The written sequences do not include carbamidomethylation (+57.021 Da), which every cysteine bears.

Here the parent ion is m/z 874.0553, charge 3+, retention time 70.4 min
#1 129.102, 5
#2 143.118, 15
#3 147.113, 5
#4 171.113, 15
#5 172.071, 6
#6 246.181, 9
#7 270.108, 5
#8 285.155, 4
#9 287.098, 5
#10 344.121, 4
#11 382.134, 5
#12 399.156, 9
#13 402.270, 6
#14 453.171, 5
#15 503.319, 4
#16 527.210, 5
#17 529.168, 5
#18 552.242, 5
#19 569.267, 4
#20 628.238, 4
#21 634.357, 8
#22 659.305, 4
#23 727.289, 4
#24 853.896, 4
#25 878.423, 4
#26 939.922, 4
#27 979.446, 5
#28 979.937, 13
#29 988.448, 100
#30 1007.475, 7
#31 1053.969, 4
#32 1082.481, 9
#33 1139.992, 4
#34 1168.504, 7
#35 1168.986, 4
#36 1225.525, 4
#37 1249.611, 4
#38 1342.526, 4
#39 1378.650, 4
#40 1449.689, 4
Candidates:
#1 VANGDGMPGDEQAENKEEDMTGVVK - confident
Mods: none; Chemical formula: C105H170N30O44S2; Precursor error: +0.5 ppm; Explained intensity: 85%; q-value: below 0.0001; Taxon: Mus musculus; Neutral mass: 2619.144 Da
Labelled peaks: 988.448: y18^2 | 143.118: a2 | 171.113: b2 | 979.937: y18-NH3^2 | 1082.481: y20^2 | 246.181: y2 | 634.357: y6 | 1168.504: y22^2 | 1007.475: y9 | 402.270: y4 | 172.071: int(NG) | 147.113: y1 | 270.108: int(PGD) | 129.102: y1-H2O | 979.446: y18-H2O^2 | 287.098: int(NGD) | 527.210: int(PGDEQ) | 939.922: y17^2 | 628.238: b7-NH3 | 853.896: y15^2 | 1249.611: y11 | 1449.689: y13 | 344.121: int(NGDG) | 1225.525: y23^2 | 1053.969: y19^2 | 1378.650: y12 | 1139.992: y21^2 | 503.319: y5 | 878.423: y8 | 285.155: b3

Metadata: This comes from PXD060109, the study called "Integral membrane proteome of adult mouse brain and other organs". Sample from Mus musculus. Sample conditions: genotype: wild type; material: kidney; extract: integral membrane fraction (carbonate-extracted); time: adult. Proteolysis was carried out with trypsin.